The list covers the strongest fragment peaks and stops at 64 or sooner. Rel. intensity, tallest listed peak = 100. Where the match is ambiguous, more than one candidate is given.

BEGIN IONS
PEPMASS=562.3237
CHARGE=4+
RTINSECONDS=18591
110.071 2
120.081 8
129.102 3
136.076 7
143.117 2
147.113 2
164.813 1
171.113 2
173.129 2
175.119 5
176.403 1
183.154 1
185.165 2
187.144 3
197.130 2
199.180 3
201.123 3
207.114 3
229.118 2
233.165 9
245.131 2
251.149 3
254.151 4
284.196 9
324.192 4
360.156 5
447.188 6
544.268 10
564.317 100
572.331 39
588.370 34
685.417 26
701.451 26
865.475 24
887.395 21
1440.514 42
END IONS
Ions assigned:
y1 +K: 147.113
y6: 588.370
y7 +L: 701.451
b2 +LG: 171.113
b3 +L: 284.196
y1-H2O: 129.102
y2-NH3: 201.123
a2: 143.117
imm Y: 136.076
Best hit: LGLLGESEQKLDYVLGLTVAK (90%)
PTMs: none
Elemental formula: C102H172N24O32
Theoretical neutral mass: 2245.2569 Da
Error: +3.9 ppm
Backbone bonds with an ion: 5 of 20
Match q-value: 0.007

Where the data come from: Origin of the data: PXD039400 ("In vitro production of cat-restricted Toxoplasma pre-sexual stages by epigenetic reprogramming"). The study covers Homo sapiens and Toxoplasma gondii RH. The sample was digested using trypsin. Instrument = Q Exactive HF.